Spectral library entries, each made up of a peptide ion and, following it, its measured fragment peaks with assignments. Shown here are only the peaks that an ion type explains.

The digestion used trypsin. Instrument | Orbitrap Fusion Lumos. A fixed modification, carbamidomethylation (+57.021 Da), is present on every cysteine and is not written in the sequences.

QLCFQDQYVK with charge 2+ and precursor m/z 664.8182
101.071:16 [a1]
120.081:22 [imm(F)]
129.102:21 [y1-H2O]
130.086:28 [y1-NH3]
133.043:88 [imm(C(cam))]
136.076:47 [imm(Y)]
147.113:58 [y1]
214.155:80 [a2]
224.139:24 [b2-H2O]
225.122:17 [b2-NH3]
242.149:23 [b2]
244.093:20 [int(QD)]
246.181:34 [y2]
372.151:14 [int(QDQ)]
384.169:16 [b3-H2O]
385.153:84 [b3-NH3]
402.180:13 [b3]
407.155:17 [int(DQY)]
409.244:30 [y3]
436.163:15 [int(CFQ)]
520.279:23 [y4-NH3]
537.303:36 [y4]
652.329:59 [y5]
659.293:18 [b5-H2O]
763.362:37 [y6-NH3]
774.320:33 [b6-H2O]
780.387:58 [y6]
902.380:50 [b7-H2O]
927.456:90 [y7]
1065.441:38 [b8-H2O]
1087.485:100 [y8]
Assignment confidence: 0.99

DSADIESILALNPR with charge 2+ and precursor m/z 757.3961
175.071:10 [a2]
175.119:7 [y1]
185.055:10 [b2-H2O]
201.123:8 [int(SI)]
203.066:18 [b2]
229.118:5 [int(DI)]
243.133:4 [int(IE)]
255.145:12 [y2-NH3]
256.092:24 [b3-H2O]
272.171:27 [y2]
274.103:14 [b3]
312.156:3 [int(IES-H2O)]
330.164:3 [int(IES)]
358.162:3 [int(DIE)]
369.186:10 [y3-NH3]
371.119:11 [b4-H2O]
386.214:25 [y3]
389.129:52 [b4]
474.220:6 [a5]
484.201:3 [b5-H2O]
499.297:21 [y4]
502.213:10 [b5]
570.336:45 [y5]
613.247:3 [b6-H2O]
631.254:4 [b6]
683.419:68 [y6]
700.274:6 [b7-H2O]
718.291:4 [b7]
796.503:24 [y7]
813.359:4 [b8-H2O]
883.534:72 [y8]
994.560:9 [y9-H2O]
1012.576:100 [y9]
1125.660:20 [y10]
1240.691:14 [y11]
Assignment confidence: 0.99